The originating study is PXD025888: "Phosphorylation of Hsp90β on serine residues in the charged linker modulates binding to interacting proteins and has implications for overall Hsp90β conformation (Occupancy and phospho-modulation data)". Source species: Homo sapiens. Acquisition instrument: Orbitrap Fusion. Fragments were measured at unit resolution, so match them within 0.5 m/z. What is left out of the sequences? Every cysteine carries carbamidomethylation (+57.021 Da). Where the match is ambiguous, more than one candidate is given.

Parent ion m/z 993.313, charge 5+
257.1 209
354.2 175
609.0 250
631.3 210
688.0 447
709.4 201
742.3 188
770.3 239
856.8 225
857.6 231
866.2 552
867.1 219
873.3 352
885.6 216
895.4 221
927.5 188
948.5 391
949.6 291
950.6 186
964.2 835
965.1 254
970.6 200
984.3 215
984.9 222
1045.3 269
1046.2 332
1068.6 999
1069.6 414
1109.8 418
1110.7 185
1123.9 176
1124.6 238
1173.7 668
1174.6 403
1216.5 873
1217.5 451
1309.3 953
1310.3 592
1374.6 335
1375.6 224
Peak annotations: no assignments
Plausible peptides: unassigned
Precursor neutral mass: 4961.529 Da